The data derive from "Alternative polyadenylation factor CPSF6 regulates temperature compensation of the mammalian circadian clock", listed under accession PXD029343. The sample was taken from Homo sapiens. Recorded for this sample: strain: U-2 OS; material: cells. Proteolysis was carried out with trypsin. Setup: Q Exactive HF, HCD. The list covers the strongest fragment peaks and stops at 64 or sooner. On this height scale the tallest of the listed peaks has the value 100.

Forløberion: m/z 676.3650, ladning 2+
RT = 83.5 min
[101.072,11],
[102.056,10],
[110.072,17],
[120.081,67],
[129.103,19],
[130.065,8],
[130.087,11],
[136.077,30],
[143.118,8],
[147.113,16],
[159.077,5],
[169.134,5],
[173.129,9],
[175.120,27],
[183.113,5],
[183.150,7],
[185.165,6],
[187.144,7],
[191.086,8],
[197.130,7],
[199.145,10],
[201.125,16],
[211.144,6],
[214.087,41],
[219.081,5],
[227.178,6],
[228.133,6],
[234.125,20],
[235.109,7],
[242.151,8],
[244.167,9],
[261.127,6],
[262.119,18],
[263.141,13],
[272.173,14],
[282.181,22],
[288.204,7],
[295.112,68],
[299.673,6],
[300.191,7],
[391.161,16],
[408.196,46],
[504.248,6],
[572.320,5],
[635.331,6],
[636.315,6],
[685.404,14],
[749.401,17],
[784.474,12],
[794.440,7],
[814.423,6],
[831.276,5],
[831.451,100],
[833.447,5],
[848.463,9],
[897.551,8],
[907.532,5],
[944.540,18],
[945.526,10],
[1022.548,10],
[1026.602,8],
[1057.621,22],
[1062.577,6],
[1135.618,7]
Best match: NFELVINLSM[Oxidation]R [90%]
Calculated monoisotopic mass: 1350.6966 Da
Share of listed intensity explained: 37%
Bond coverage: 6 of 10
Ion assignments:
y1 +R 175.120
y5 636.315
y6 +I 749.401
y7 +V 848.463
b2 +NF 262.119
b3 +E 391.161
b4 +L 504.248
y5-CH4SO 572.320
y6-CH4SO 685.404
y7-CH4SO 784.474
y7-NH3 831.451
y8-CH4SO 897.551
y9-CH4SO 1026.602
a2 234.125
immonium E 102.056
immonium F 120.081